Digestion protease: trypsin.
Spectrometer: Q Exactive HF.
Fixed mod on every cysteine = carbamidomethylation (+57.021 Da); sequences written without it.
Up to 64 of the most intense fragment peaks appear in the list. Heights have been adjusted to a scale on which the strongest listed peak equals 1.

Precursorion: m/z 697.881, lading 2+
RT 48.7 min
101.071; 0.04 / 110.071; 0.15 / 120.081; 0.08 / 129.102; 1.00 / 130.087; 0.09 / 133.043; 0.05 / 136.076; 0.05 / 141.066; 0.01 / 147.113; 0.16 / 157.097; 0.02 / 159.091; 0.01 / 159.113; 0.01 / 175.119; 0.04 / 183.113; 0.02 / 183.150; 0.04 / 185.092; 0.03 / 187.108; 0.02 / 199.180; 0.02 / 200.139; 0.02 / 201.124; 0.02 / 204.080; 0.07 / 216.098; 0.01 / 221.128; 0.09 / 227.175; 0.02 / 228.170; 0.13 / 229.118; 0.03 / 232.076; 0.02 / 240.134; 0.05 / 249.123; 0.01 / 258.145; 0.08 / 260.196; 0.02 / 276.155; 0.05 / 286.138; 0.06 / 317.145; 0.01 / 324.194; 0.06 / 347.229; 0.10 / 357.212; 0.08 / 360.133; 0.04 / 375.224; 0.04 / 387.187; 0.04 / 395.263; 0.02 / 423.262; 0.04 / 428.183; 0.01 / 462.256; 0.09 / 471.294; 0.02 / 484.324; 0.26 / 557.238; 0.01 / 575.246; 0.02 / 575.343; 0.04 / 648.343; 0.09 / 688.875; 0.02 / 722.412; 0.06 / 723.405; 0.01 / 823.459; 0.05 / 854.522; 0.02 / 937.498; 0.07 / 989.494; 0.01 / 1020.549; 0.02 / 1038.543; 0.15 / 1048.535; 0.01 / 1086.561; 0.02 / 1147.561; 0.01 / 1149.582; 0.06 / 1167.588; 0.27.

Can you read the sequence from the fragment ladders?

Precursor at m/z 697.881 and 2+, hence neutral mass 1393.747 Da.

y ladder, starting at 19.018 for water plus a proton, read from the C-terminus:
y1 147.113: +128.095 = K
y2 260.196: +113.083 = L/I
y3 347.229: +87.033 = S
y4 462.256: +115.027 = D
y5 575.343: +113.087 = L/I
y6 722.412: +147.069 = F
y7 823.459: +101.047 = T
y8 937.498: +114.039 = N
y9 1038.543: +101.045 = T
y10 1167.588: +129.045 = E
Beyond the last y ion, up to the whole peptide (MH+): 227.17 = a gap that may be K + V (this step gives no order)

The b ladder begins at 1.007 (a proton) and is read from the N-terminus:
b2 228.170: +227.163 = a gap that may be K + V (this step gives no order)
b3 357.212: +129.042 = E
b? 1048.535: +691.323 = a gap, left open
From the last b ion to the whole peptide (MH+, less water): 328.21 = a gap, left open

These singly charged ions give only part of the sequence: [gap 227.163]ETNTFLDSLK. Any L could be I.

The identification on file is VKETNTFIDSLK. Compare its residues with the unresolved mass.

The gap of 227.163 is VK, calculated 227.163.
The peptide's calculated mass is 1393.745 Da.

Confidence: secure, 99%
Fragment ions: 147.113 [y1] | 260.196 [y2] | 347.229 [y3] | 462.256 [y4] | 575.343 [y5] | 722.412 [y6] | 823.459 [y7] | 937.498 [y8] | 1038.543 [y9] | 1167.588 [y10] | 648.343 [y11^2] | 228.170 [b2] | 357.212 [b3] | 1048.535 [b9] | 129.102 [y1-18] | 130.087 [y1-17] | 1020.549 [y9-18] | 1149.582 [y10-18] | 688.875 [precursor-18^2] | 317.145 [int. TNT] | 120.081 [imm F]